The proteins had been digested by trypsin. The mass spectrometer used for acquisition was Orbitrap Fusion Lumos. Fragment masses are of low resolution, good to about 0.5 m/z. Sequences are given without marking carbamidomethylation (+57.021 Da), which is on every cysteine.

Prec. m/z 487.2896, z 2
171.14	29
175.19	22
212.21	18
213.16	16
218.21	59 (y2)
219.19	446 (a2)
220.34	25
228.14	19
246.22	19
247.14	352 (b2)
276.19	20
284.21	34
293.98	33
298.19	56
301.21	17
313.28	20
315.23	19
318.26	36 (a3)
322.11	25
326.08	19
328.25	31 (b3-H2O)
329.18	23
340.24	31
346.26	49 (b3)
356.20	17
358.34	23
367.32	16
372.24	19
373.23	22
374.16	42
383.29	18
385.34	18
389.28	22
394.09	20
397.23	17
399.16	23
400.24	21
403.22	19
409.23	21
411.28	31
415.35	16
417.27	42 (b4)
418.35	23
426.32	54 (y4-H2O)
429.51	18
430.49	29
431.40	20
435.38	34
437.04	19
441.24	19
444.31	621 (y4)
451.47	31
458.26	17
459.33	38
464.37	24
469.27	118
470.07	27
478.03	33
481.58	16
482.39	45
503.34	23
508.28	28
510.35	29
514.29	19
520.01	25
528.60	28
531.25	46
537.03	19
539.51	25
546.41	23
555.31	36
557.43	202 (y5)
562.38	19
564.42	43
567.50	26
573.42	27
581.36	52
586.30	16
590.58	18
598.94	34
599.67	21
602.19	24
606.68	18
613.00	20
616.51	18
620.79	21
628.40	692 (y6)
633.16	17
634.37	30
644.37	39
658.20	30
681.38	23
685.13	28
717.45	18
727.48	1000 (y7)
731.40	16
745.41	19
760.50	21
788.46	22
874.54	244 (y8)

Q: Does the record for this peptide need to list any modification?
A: No, nothing to report.

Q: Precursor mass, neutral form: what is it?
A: Applying (m/z − 1.00728) × 2 yields 972.565 Da.

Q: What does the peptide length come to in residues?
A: 9 residues long.

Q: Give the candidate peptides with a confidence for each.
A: VFVALPEAK, probability 99%

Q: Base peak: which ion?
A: Peak m/z 727.48 -> y7: the last 7 residues (VALPEAK), charge 1+.

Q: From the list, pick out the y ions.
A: y2, y4, y5, y6, y7 and y8.

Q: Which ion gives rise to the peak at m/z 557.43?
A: m/z 557.43 is identified as y5, representing the last 5 residues (LPEAK), charge 1+.